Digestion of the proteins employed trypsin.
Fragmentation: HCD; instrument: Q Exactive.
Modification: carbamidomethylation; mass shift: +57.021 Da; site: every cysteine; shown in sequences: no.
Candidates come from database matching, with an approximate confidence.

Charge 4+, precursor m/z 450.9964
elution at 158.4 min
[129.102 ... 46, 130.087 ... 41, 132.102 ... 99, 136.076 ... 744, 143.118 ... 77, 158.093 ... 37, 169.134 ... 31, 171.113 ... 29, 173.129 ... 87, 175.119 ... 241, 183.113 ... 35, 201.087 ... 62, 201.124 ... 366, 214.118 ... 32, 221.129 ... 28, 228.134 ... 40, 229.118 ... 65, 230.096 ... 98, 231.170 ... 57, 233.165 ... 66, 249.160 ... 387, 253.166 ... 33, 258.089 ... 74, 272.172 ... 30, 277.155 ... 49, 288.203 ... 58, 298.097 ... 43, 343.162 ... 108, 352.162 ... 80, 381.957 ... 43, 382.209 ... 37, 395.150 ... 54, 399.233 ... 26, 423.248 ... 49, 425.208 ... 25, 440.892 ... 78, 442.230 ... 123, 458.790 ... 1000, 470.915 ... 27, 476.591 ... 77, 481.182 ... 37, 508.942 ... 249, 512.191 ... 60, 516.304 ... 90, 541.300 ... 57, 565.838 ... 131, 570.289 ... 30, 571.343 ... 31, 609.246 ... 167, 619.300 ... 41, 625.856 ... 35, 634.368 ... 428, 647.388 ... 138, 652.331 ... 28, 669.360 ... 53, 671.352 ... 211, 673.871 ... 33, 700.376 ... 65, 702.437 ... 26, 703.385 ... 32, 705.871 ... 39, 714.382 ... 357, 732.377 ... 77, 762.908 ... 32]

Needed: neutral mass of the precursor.
Neutral mass: 1799.956 Da; formula: (m/z − 1.00728) × 4.

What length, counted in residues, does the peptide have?
It has 14 residues.

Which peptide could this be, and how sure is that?
LYPCHVDLRPYVLR
Match probability: 0.99

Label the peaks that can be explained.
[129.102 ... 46 [unassigned], 130.087 ... 41 [unassigned], 132.102 ... 99 [unassigned], 136.076 ... 744 [Y immonium], 143.118 ... 77 [unassigned], 158.093 ... 37 [y_1-NH3], 169.134 ... 31 [unassigned], 171.113 ... 29 [unassigned], 173.129 ... 87 [unassigned], 175.119 ... 241 [y_1], 183.113 ... 35 [unassigned], 201.087 ... 62 [unassigned], 201.124 ... 366 [int. DL-CO], 214.118 ... 32 [unassigned], 221.129 ... 28 [unassigned], 228.134 ... 40 [unassigned], 229.118 ... 65 [int. DL], 230.096 ... 98 [int. PC-CO], 231.170 ... 57 [unassigned], 233.165 ... 66 [unassigned], 249.160 ... 387 [a_2], 253.166 ... 33 [unassigned], 258.089 ... 74 [int. PC], 272.172 ... 30 [unassigned], 277.155 ... 49 [b_2], 288.203 ... 58 [y_2], 298.097 ... 43 [int. CH], 343.162 ... 108 [unassigned], 352.162 ... 80 [int. HVD], 381.957 ... 43 [y_12++++], 382.209 ... 37 [y_12++++ 13C], 395.150 ... 54 [int. PCH], 399.233 ... 26 [unassigned], 423.248 ... 49 [y_10+++], 425.208 ... 25 [unassigned], 440.892 ... 78 [unassigned], 442.230 ... 123 [unassigned], 458.790 ... 1000 [y_7++], 470.915 ... 27 [unassigned], 476.591 ... 77 [y_11+++], 481.182 ... 37 [unassigned], 508.942 ... 249 [y_12+++], 512.191 ... 60 [int. CHVD], 516.304 ... 90 [y_8++], 541.300 ... 57 [unassigned], 565.838 ... 131 [y_9++], 570.289 ... 30 [unassigned], 571.343 ... 31 [unassigned], 609.246 ... 167 [int. PCHVD], 619.300 ... 41 [unassigned], 625.856 ... 35 [y_10-NH3++], 634.368 ... 428 [y_10++], 647.388 ... 138 [y_5], 652.331 ... 28 [unassigned], 669.360 ... 53 [unassigned], 671.352 ... 211 [unassigned], 673.871 ... 33 [unassigned], 700.376 ... 65 [unassigned], 702.437 ... 26 [unassigned], 703.385 ... 32 [unassigned], 705.871 ... 39 [y_11-NH3++], 714.382 ... 357 [y_11++], 732.377 ... 77 [unassigned], 762.908 ... 32 [y_12++]]